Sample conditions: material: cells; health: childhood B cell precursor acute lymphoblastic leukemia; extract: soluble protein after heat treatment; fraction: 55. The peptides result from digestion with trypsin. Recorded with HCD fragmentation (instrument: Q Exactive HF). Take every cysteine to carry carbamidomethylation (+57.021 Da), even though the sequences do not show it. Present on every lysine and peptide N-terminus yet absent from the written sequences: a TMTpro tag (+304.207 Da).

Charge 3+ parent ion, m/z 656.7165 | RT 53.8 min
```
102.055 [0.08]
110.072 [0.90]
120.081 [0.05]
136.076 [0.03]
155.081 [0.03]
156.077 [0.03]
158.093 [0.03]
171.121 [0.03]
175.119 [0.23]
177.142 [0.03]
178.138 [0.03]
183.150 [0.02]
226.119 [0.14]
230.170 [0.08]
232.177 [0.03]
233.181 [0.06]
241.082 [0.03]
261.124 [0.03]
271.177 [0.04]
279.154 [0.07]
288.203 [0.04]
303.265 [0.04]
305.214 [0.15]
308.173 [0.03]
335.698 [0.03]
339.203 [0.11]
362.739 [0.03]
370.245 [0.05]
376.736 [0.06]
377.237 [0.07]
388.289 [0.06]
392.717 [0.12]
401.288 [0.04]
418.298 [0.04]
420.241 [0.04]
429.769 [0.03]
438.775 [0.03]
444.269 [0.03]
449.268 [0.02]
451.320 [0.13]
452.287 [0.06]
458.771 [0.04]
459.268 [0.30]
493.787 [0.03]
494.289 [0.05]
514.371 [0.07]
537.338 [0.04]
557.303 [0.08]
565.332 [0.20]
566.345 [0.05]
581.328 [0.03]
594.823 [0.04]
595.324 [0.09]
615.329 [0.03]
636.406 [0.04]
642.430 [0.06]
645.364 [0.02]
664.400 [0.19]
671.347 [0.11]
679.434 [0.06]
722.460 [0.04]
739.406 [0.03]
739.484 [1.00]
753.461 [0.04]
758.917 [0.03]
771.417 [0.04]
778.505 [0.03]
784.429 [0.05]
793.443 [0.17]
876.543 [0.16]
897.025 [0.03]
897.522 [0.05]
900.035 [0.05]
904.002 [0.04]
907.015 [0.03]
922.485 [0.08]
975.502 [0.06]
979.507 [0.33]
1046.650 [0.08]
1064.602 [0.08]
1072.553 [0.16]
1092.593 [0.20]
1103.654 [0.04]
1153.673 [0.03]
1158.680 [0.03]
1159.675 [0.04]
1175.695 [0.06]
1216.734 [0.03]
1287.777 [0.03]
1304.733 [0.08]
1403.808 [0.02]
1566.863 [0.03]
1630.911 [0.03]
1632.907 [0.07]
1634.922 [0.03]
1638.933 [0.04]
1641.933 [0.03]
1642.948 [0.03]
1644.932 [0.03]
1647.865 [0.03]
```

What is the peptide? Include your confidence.
1. PYVEEGLHPQIIIR [99%]

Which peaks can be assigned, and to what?
mz,ion
102.055,immonium E
110.072,immonium H
136.076,immonium Y
158.093,y1-NH3+
175.119,y1+
226.119,PQ internal
271.177,y2-NH3+
288.203,y2+
305.214,whole tag
308.173,GLH internal
339.203,PQI internal
370.245,y6++
401.288,y3+
438.775,y7++
452.287,PQII internal
514.371,y4+
537.338,a2+
565.332,b2+
615.329,b8++
636.406,a3+
642.430,y5+
664.400,b3+
722.460,y6-NH3+
739.484,y6+
784.429,b11++
793.443,b4+
876.543,y7+
922.485,b5+
979.507,b6+
1046.650,y9+
1064.602,a7+
1092.593,b7+
1175.695,y10+
1304.733,y11+
1403.808,y12+
1566.863,y13+

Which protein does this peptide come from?
T-complex protein 1 subunit eta (CCT7, Q99832), residues 110 to 123.

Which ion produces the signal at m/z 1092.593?
Peak m/z 1092.593 -> b7+: the first 7 residues (PYVEEGL), charge 1+.

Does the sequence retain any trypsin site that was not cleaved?
None.

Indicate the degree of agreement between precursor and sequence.
The calculated m/z comes out at 656.7128, for an error of +5.7 ppm.